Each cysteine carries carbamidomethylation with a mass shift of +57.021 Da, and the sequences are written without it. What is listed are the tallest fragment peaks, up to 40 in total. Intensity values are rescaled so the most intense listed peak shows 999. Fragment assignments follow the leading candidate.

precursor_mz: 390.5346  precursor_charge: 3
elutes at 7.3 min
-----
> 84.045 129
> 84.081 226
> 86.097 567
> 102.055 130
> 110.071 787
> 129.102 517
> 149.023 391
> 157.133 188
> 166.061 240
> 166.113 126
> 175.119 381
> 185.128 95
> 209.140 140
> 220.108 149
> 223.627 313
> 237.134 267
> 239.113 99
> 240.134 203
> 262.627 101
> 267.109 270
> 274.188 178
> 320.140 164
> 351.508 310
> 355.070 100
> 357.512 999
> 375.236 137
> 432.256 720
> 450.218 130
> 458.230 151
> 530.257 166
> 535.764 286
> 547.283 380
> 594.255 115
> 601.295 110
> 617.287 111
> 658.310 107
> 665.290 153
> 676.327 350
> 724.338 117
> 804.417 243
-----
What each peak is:
84.045 immonium E-H2O
84.081 immonium K-NH3
102.055 immonium E
110.071 immonium H
175.119 y1
209.140 a2
237.134 b2
239.113 int. HE-CO
267.109 int. HE
274.188 y2
357.512 y9³⁺
375.236 y3
432.256 y4
458.230 y8-H2O²⁺
530.257 y5-NH3
535.764 y9²⁺
547.283 y5
658.310 y6-H2O
676.327 y6
804.417 y7
Top candidate: VHEKEDGTVR
Estimated confidence: 99%
Modifications: none
Formula: C48H80N16O18
Calculated monoisotopic mass: 1168.5836 Da
Precursor error: -1.4 ppm
Intensity explained: 59%
Cleavages seen: 9 of 9
From protein: Signal peptidase complex catalytic subunit SEC11 (MEDL_33669, A0A8S3SJ12)
Position in protein: 104-113
Taxon: Mytilus edulis
Observed mass: 1168.582 Da

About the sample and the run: Taxonomy: Mytilus edulis. Recorded for this sample: material: digestive gland mitochondria; extract: phosphoprotein enrichment; treatment: hypoxia-reoxygenation (10 min anoxia, 15 min reoxygenation). Digestion protease: trypsin. MS instrument: Q Exactive.